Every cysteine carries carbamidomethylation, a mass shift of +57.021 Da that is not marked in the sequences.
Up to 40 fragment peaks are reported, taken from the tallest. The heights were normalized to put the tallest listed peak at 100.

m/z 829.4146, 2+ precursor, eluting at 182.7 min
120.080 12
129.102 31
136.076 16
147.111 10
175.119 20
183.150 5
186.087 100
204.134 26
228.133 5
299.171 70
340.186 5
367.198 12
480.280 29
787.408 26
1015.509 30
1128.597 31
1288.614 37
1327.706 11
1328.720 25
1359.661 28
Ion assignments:
y1-H2O: 129.102
imm(Y): 136.076
y1: 147.111
b2: 186.087
y2: 204.134
internal-NL: 228.133
b3: 299.171
y3: 367.198
y4: 480.280
y9: 1015.509
y10: 1128.597
y11: 1288.614
y12: 1359.661
Possible sequences:
1. ANLACLDYSAVLYGK (prob. 99%)
Modified residues: only the fixed ones | Molecular formula: C74H116N18O23S | Calculated mass: 1656.8181 Da | Precursor mass error: -2.1 ppm | Cleavages seen: 9 of 14 | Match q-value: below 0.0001 | From protein: Calcineurin-like phosphoesterase domain-containing protein (PP_2013, Q88LC2) | Organism: Pseudomonas putida | Residues whose order the peaks leave open: A1-N2, D7-V11

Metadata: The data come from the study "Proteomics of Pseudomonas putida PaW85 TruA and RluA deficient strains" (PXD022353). The biological source of the sample is Pseudomonas putida KT2440. Sample conditions: strain: PaW85 (KT2440 isogenic); material: whole cells; genotype: truA deletion; medium: M9 glucose + casamino acids; time: mid-log phase. The peptides result from digestion with trypsin. Measurements were performed with LTQ Orbitrap XL as the instrument.